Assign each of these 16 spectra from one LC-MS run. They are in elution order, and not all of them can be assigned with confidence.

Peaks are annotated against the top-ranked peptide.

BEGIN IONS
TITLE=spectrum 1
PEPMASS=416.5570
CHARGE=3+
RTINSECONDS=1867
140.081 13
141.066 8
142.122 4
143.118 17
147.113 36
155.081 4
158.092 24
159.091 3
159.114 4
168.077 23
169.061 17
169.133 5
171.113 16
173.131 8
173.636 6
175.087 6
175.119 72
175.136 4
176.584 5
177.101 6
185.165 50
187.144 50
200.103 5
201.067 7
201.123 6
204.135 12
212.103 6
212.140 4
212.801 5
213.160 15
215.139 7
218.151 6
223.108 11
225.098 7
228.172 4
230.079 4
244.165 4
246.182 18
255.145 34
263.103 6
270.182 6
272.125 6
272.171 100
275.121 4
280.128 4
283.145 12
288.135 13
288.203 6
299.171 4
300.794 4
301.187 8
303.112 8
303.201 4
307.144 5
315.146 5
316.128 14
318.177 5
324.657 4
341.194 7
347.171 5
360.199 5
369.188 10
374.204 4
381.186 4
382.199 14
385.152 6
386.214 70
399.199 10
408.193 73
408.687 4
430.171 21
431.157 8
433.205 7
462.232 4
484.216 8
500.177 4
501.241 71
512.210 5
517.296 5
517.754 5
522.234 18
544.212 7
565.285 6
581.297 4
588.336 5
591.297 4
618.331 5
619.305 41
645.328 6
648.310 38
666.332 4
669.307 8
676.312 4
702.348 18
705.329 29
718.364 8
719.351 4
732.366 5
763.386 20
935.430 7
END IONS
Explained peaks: 147.113 y_1 | 204.135 y_2 | 341.194 y_3 | 565.285 y_5 | 283.145 y_5^2+ | 666.332 y_6 | 763.386 y_7 | 382.199 y_7^2+ | 935.430 y_9 | 517.754 y_10^2+ | 213.160 b_2 | 185.165 a_2
Candidate: VIVGDPTSHHGK picked at isotope +1, 85%; none of these, 15%
Modified residues: none; Intensity explained: 14%

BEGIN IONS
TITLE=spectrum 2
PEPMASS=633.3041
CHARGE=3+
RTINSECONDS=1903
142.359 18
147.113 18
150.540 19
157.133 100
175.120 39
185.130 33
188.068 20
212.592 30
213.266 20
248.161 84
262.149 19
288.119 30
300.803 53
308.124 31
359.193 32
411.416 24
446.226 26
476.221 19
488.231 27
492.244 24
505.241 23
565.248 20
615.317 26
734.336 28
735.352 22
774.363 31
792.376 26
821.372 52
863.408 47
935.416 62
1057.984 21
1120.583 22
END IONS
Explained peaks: 175.120 y_1 | 505.241 y_4 | 734.336 y_6 | 821.372 y_7 | 935.416 y_8 | 735.352 b_8 | 792.376 b_9 | 863.408 b_10 | 774.363 b_9-18
Candidate: GHQGNVAAGAVNSTQSNER picked at isotope +1, 90%
Modified residues: none; Intensity explained: 32%

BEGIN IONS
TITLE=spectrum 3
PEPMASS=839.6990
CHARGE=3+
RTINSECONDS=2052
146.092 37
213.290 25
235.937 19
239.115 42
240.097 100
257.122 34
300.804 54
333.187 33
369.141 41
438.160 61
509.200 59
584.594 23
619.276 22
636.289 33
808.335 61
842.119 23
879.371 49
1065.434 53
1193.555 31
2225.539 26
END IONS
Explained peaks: 333.187 y_3 | 636.289 y_6 | 808.335 y_8 | 879.371 y_9 | 1065.434 y_11 | 257.122 b_2 | 239.115 b_2-18 | 240.097 b_2-17 | 369.141 b_3-17
Candidate: QQESAAGSSGAYADKGEAGDSTDSAR picked at isotope +1, 90%
Modified residues: none; Intensity explained: 54%

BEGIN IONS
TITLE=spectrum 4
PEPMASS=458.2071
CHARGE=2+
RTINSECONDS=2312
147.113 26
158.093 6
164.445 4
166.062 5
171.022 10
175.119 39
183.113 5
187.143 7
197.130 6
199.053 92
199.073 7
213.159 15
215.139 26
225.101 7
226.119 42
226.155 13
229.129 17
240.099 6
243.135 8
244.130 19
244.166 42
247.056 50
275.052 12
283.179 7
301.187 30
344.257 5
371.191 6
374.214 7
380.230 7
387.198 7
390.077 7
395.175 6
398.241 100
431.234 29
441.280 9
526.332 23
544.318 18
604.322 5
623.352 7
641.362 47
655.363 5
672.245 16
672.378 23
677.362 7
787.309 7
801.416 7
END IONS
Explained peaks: 147.113 y_1 | 244.166 y_2 | 301.187 y_3 | 398.241 y_4 | 526.332 y_5 | 641.362 y_6 | 275.052 b_2 | 390.077 b_3 | 672.245 b_6 | 226.155 y_2-18 | 283.179 y_3-18 | 380.230 y_4-18 | 623.352 y_6-18 | 247.056 a_2 | 244.130 int. DK
Candidate: C[Pyro-carbamidomethyl]MDKPGPK, 75%; none of these, 25%

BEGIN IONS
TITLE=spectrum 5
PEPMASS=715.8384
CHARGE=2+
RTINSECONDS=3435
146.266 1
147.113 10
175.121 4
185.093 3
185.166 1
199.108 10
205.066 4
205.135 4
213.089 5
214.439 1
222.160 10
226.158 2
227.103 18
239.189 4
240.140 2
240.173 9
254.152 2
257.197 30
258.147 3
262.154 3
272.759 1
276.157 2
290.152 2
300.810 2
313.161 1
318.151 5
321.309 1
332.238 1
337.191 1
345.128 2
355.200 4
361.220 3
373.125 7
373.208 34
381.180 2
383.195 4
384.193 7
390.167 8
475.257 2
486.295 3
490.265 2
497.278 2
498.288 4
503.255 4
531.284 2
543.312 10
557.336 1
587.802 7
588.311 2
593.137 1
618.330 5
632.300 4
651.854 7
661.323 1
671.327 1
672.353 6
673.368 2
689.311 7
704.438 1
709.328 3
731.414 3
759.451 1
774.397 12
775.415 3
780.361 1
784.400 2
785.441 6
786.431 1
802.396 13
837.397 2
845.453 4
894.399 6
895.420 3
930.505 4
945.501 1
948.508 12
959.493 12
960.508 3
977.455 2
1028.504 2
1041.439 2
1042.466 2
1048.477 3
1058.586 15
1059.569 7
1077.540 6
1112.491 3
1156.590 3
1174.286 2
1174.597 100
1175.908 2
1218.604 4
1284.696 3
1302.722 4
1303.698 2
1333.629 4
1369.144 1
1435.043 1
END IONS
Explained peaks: 175.121 y_1 | 262.154 y_2 | 361.220 y_3 | 490.265 y_4 | 618.330 y_5 | 731.414 y_6 | 845.453 y_7 | 959.493 y_8 | 1058.586 y_9 | 1218.604 y_10 | 1333.629 y_11 | 213.089 b_2 | 373.125 b_3 | 185.093 a_2 | 345.128 a_3
Candidate: PDC[Carbamidomethyl]VNNLQEVSR, 90%
Modified residues: carbamidomethylation on C3; Precursor mass error: +0.2 ppm; Intensity explained: 14%

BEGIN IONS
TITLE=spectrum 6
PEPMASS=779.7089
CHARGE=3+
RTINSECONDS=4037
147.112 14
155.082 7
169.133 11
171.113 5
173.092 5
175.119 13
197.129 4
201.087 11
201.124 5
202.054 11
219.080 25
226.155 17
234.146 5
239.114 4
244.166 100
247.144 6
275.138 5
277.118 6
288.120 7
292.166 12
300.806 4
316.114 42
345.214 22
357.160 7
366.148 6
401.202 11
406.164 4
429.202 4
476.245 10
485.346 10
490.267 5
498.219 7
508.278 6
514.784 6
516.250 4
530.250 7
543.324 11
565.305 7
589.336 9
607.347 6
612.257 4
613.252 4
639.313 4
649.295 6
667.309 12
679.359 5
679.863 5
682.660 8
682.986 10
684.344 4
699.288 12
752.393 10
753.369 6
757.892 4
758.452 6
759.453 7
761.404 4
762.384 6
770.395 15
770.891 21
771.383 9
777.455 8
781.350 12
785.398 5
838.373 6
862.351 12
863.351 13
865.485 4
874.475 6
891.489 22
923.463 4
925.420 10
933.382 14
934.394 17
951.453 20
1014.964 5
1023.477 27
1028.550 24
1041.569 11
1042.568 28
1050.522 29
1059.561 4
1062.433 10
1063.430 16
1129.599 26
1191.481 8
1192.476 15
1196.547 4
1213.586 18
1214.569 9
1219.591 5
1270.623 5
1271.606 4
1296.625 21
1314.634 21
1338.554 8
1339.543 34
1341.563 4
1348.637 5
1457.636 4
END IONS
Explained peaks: 147.112 y_1 | 234.146 y_2 | 476.245 y_4 | 589.336 y_5 | 752.393 y_6 | 865.485 y_7 | 1059.561 y_8 | 1219.591 y_9 | 1348.637 y_10 | 925.420 y_14^2+ | 1023.477 y_16^2+ | 682.660 y_16^3+ | 292.166 b_2 | 173.092 y_3-17^2+ | 1014.964 y_16-17^2+ | 275.138 b_2-17
Candidate: YKPVC[Carbamidomethyl]NQVEC[Carbamidomethyl]H[Carbamidomethyl]LYLNQSK, 40%; none of these, 60%

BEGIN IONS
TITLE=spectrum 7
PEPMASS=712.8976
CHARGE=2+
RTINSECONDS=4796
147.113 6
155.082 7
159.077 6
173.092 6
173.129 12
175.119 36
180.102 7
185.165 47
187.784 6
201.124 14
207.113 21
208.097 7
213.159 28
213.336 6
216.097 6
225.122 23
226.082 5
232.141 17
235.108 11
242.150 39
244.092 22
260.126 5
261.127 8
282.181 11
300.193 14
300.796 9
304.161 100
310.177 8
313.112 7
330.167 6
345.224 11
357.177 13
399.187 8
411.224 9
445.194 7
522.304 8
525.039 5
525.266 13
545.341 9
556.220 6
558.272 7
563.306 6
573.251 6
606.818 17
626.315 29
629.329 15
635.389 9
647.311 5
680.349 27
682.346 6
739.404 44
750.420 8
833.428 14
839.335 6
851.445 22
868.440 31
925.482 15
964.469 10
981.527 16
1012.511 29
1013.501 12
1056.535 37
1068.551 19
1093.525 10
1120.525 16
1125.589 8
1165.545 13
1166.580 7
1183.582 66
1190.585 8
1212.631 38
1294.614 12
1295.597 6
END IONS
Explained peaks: 175.119 y_1 | 232.141 y_2 | 345.224 y_3 | 545.341 y_5 | 925.482 y_8 | 1012.511 y_9 | 1125.589 y_10 | 563.306 y_10^2+ | 1212.631 y_11 | 606.818 y_11^2+ | 213.159 b_2 | 300.193 b_3 | 851.445 y_7-17 | 282.181 b_3-18 | 185.165 a_2
Candidate: VISLSGEH[Carbamidomethyl]SIIGR, 65%; VISLSGE[Carbamidomethyl]HSIIGR, 5%; none of these, 30%
The peaks do not settle the modification site.

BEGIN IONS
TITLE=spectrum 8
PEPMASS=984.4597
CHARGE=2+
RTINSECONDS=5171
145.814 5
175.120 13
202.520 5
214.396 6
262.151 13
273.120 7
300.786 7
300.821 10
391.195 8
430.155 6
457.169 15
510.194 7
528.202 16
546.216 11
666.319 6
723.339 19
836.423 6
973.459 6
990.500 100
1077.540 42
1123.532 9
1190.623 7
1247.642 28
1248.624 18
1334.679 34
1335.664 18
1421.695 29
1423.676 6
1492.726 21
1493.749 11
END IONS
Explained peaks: 175.120 y_1 | 262.151 y_2 | 391.195 y_3 | 666.319 y_5 | 723.339 y_6 | 836.423 y_7 | 990.500 y_9 | 1077.540 y_10 | 1190.623 y_11 | 1247.642 y_12 | 1334.679 y_13 | 1421.695 y_14 | 1492.726 y_15 | 546.216 b_7 | 973.459 y_9-17 | 457.169 b_6-18 | 528.202 b_7-18 | 273.120 int. GSGA
Candidate: SDGSGAASSGLSPGLGFQESR picked at isotope +1, 99%
Modified residues: none; Intensity explained: 78%

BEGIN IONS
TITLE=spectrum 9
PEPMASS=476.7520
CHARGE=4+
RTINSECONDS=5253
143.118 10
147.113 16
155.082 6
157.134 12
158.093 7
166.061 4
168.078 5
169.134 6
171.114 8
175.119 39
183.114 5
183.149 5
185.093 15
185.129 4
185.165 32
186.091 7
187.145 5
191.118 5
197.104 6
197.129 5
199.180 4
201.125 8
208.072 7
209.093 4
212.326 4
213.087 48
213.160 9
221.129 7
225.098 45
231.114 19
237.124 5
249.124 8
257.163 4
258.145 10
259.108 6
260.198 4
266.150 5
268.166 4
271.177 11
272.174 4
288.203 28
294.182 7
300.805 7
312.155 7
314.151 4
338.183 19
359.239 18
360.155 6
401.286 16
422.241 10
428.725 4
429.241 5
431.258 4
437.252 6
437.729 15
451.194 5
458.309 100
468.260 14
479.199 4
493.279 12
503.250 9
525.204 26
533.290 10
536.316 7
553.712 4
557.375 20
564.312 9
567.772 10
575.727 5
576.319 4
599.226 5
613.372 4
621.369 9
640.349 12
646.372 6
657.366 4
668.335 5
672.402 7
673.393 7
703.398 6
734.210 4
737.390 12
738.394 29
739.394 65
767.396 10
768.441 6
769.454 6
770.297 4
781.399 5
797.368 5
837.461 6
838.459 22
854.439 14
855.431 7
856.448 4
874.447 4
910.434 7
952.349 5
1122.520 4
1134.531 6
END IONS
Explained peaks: 175.119 y_1 | 288.203 y_2 | 401.286 y_3 | 458.309 y_4 | 557.375 y_5 | 672.402 y_6 | 769.454 y_7 | 225.098 b_2 | 338.183 b_3 | 437.252 b_4 | 536.316 b_5 | 874.447 b_8 | 437.729 b_8^2+ | 503.250 b_9^2+ | 1134.531 b_10 | 567.772 b_10^2+ | 158.093 y_1-17 | 271.177 y_2-17 | 856.448 b_8-18 | 428.725 b_8-18^2+ | 197.104 a_2 | 312.155 int. PDV
Candidate: SHLVVHSNMEPDVGLLR picked at isotope +1, 99%
Modified residues: none; Intensity explained: 34%

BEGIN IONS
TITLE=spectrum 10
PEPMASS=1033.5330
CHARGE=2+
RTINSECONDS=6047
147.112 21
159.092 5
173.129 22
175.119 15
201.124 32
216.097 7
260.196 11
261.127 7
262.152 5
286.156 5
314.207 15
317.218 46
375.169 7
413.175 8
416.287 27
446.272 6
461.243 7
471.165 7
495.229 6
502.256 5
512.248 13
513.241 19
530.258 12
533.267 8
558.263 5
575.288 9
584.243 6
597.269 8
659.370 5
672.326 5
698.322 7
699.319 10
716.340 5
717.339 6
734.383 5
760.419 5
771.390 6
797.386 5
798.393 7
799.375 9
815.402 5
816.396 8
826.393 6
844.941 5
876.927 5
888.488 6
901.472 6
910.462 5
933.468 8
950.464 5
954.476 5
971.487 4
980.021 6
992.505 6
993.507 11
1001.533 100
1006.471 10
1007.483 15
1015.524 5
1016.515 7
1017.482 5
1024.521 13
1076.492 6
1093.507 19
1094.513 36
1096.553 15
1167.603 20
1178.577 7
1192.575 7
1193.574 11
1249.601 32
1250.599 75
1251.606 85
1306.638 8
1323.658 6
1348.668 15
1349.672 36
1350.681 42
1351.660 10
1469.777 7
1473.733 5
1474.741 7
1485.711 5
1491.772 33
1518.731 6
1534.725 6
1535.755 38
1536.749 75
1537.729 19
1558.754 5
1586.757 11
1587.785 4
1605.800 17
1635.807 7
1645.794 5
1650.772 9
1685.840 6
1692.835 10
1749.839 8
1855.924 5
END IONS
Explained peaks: none
Candidate: none found

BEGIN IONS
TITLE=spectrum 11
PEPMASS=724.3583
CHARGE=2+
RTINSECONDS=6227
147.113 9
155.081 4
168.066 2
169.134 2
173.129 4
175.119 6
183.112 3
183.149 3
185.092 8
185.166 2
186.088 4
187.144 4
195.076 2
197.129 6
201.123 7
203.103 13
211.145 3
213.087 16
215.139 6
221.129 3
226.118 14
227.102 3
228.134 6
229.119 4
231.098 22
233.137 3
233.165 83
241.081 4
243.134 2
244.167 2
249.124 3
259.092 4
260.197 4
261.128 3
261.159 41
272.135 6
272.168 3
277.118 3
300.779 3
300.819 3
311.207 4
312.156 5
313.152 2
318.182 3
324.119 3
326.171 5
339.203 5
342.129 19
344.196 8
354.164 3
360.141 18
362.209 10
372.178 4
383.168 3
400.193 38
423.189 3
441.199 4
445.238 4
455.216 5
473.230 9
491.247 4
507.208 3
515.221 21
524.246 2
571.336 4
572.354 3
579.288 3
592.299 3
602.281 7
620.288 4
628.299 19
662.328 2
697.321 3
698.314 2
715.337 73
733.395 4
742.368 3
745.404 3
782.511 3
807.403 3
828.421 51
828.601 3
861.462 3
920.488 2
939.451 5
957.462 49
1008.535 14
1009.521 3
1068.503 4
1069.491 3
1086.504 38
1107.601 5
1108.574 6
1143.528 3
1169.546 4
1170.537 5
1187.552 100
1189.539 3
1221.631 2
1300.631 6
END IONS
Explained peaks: 175.119 y_1 | 272.135 y_2 | 400.193 y_3 | 515.221 y_4 | 628.299 y_5 | 715.337 y_6 | 828.421 y_7 | 957.462 y_8 | 1086.504 y_9 | 1187.552 y_10 | 1300.631 y_11 | 261.159 b_2 | 362.209 b_3 | 491.247 b_4 | 620.288 b_5 | 383.168 y_3-17 | 697.321 y_6-18 | 698.314 y_6-17 | 939.451 y_8-18 | 1068.503 y_9-18 | 1169.546 y_10-18 | 344.196 b_3-18 | 602.281 b_5-18 | 233.165 a_2 | 592.299 a_5 | 173.129 int. LS-28 | 183.112 int. LS-18 | 187.144 int. LT-28 | 197.129 int. LT-18 | 201.123 int. LS | 203.103 int. TE-28 | 213.087 int. TE-18 | 215.139 int. LT | 229.119 int. LD | 231.098 int. TE | 241.081 int. EE-18 | 243.134 int. EL | 259.092 int. EE | 342.129 int. TEE-18 | 354.164 int. EEL-18 | 360.141 int. TEE | 372.178 int. EEL
Candidate: FLTEELSLDQD[Dehydrated]R, 90%
Modified residues: dehydration on D11; Precursor mass error: +2.1 ppm; Intensity explained: 76%

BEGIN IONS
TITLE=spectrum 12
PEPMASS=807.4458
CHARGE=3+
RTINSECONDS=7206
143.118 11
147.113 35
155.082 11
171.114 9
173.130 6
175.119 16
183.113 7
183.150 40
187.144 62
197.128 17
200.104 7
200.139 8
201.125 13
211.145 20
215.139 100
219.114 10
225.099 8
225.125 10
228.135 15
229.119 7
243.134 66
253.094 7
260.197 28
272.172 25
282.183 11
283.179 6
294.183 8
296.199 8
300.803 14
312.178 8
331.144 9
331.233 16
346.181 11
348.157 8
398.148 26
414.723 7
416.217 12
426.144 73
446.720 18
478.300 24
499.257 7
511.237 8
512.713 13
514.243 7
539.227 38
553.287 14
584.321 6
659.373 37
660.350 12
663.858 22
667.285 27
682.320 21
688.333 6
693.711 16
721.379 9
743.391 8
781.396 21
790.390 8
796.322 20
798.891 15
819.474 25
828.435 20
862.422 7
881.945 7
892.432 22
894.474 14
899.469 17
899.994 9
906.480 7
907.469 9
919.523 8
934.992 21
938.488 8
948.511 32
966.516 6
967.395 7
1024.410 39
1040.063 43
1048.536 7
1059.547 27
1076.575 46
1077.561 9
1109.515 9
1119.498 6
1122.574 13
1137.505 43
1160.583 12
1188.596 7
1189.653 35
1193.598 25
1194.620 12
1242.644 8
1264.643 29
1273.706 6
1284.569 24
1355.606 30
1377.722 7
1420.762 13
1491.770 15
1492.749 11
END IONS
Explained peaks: 147.113 y_1 | 659.373 y_6 | 919.523 y_8 | 1242.644 y_10 | 743.391 y_12^2+ | 899.469 y_15^2+ | 934.992 y_16^2+ | 1040.063 y_18^2+ | 693.711 y_18^3+ | 243.134 b_2 | 225.125 b_2-18 | 215.139 a_2
Candidate: ELVPIAAQLDKEH[Carbamidomethyl]LFPTSQVK, 35%; none of these, 65%

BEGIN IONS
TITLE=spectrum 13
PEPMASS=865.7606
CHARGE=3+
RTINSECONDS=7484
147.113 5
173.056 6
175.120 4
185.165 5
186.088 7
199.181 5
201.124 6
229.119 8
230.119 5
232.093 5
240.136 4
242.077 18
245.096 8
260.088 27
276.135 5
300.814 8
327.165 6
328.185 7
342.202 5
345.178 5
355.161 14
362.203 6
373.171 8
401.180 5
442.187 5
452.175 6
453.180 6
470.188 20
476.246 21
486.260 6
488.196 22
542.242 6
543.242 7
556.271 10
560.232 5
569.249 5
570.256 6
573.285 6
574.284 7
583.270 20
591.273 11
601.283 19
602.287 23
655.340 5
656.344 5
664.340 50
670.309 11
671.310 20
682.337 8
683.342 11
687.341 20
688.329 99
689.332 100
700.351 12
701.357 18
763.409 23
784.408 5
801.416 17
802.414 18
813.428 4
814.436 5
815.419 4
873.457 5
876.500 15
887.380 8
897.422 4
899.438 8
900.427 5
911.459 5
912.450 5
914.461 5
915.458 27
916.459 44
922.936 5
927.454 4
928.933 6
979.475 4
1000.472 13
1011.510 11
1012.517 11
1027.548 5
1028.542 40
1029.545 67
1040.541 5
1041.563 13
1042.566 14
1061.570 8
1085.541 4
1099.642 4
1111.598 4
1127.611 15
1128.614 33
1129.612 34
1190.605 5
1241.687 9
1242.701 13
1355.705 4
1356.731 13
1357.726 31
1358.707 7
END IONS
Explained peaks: 175.120 y_1 | 664.340 y_5 | 763.409 y_6 | 876.500 y_7 | 1061.570 y_9 | 1190.605 y_10 | 887.380 b_8 | 1000.472 b_9 | 199.181 a_2
Candidate: LLGQC[Carbamidomethyl]DAEIFQEEGQIVPTYQR picked at isotope +1, 90%
Modified residues: carbamidomethylation on C5; Intensity explained: 10%

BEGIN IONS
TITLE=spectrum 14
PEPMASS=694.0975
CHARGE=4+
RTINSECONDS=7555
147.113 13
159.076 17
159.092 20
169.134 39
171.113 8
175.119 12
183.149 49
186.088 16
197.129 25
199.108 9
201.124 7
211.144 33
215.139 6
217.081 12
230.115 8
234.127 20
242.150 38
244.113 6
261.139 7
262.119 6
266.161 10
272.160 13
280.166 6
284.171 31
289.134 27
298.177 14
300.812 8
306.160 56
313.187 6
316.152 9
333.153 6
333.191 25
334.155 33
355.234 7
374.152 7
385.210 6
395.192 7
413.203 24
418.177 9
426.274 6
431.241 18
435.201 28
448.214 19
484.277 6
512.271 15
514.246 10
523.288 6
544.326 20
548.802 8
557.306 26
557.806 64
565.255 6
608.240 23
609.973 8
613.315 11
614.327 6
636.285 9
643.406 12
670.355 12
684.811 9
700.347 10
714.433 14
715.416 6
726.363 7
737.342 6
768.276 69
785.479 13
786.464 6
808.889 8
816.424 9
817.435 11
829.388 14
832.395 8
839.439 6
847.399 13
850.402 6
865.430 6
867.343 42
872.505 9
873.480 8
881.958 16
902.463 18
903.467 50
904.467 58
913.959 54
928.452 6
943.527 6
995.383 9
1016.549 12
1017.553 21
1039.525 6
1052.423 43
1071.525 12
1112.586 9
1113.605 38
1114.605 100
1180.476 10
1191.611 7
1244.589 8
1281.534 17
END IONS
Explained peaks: 147.113 y_1 | 284.171 y_2 | 431.241 y_3 | 544.326 y_4 | 215.139 y_5^3+ | 714.433 y_6 | 785.479 y_7 | 872.505 y_8 | 943.527 y_9 | 1191.611 y_11 | 808.889 y_15^2+ | 865.430 y_16^2+ | 913.959 y_17^2+ | 1071.525 y_20^2+ | 334.155 b_2 | 435.201 b_3 | 847.399 b_7 | 266.161 y_2-18 | 881.958 y_17-64^2+ | 1039.525 y_20-64^2+ | 514.246 b_4-18 | 613.315 b_5-18 | 700.347 b_6-18 | 829.388 b_7-18 | 928.452 b_8-18 | 306.160 a_2 | 230.115 int. ASA | 242.150 int. AAV | 280.166 int. TPV-18 | 298.177 int. TPV | 316.152 int. VSE | 355.234 int. AAVL | 385.210 int. TPVS | 413.203 int. PVSE | 512.271 int. PVSEV | 565.255 int. PLC[Carbamidomethyl]GH | 159.092 W immonium
Candidate: WFTPVSEVPLC[Carbamidomethyl]GHATM[Oxidation]ASAAVLFHK picked at isotope +1, 99%
Modified residues: carbamidomethylation on C11 and oxidation on M16; Intensity explained: 33%

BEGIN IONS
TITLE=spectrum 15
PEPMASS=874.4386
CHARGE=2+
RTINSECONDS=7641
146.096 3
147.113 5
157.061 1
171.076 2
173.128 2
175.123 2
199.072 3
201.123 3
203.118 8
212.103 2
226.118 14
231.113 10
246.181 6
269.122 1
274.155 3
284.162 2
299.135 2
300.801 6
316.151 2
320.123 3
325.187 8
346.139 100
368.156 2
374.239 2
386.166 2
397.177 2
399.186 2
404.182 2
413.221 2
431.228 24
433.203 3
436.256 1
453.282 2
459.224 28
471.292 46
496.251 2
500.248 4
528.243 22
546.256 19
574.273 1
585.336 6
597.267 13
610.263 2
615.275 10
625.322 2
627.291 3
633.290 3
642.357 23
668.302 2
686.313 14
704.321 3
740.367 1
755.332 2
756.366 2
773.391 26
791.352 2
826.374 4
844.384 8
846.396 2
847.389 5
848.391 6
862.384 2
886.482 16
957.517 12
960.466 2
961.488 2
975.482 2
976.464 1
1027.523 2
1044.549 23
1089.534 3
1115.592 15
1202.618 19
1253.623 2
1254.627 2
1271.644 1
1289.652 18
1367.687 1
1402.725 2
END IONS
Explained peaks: 147.113 y_1 | 246.181 y_2 | 374.239 y_3 | 471.292 y_4 | 585.336 y_5 | 642.357 y_6 | 773.391 y_7 | 886.482 y_8 | 957.517 y_9 | 1044.549 y_10 | 1115.592 y_11 | 1202.618 y_12 | 1289.652 y_13 | 1402.725 y_14 | 231.113 b_2 | 346.139 b_3 | 459.224 b_4 | 546.256 b_5 | 633.290 b_6 | 704.321 b_7 | 791.352 b_8 | 975.482 b_10 | 453.282 y_4-18 | 756.366 y_7-17 | 1027.523 y_10-17 | 1271.644 y_13-18 | 528.243 b_5-18 | 615.275 b_6-18 | 686.313 b_7-18 | 844.384 b_9-18 | 146.096 a_1 | 203.118 a_2 | 431.228 a_4 | 173.128 int. LS-28 | 201.123 int. LS | 212.103 int. NP | 226.118 int. PQ | 269.122 int. GNP | 316.151 int. DLS | 325.187 int. PQV
Candidate: [Delta:H(2)C(2)]-FGDLSSASAIMGNPQVK, 85%; none of these, 15%
Modified residues: an acetaldehyde adduct on the N-terminus; Precursor mass error: +0.9 ppm; Intensity explained: 83%

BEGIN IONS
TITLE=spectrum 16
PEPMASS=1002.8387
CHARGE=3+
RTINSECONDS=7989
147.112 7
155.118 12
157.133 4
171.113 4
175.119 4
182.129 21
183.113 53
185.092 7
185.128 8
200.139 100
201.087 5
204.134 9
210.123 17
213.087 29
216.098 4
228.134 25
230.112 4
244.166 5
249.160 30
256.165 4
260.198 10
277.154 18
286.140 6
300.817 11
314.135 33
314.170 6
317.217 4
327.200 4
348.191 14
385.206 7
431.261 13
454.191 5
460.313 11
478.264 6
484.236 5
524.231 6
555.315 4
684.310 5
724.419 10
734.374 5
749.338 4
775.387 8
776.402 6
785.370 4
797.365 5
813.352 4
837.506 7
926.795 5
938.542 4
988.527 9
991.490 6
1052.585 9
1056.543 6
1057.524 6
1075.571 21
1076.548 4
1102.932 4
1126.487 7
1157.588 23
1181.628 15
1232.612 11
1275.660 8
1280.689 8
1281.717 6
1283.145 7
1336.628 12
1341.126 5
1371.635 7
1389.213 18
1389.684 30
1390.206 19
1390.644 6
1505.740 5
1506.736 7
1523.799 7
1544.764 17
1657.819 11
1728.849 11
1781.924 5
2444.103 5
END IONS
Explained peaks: 147.112 y_1 | 260.198 y_2 | 460.313 y_4 | 724.419 y_6 | 837.506 y_7 | 938.542 y_8 | 1052.585 y_9 | 1181.628 y_10 | 1280.689 y_11 | 1523.799 y_13 | 1232.612 y_22^2+ | 1283.145 y_23^2+ | 1389.213 y_25^2+ | 228.134 b_2 | 210.123 b_2-18 | 524.231 b_5-17 | 200.139 a_2 | 286.140 int. TPS | 314.135 int. PDT | 484.236 int. PSGLE
Candidate: QVPDTPSGLEEAEKNEVENTITYSLLK picked at isotope +2, 98%
Modified residues: none; Intensity explained: 35%

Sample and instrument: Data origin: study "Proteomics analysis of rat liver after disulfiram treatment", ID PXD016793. The sample was sourced from Rattus norvegicus. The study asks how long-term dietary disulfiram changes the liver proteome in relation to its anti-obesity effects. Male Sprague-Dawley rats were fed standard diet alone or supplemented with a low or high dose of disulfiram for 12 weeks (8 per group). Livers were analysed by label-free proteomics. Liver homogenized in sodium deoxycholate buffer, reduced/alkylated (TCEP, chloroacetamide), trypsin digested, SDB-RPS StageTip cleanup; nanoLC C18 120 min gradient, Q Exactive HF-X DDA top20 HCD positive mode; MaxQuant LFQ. Sample details: strain: Sprague-Dawley; material: liver; treatment: disulfiram; dose: 100 mg/kg body weight; medium: standard diet; time: 12 weeks. The protein sample was treated with trypsin for digestion. The experiment used HCD for fragmentation.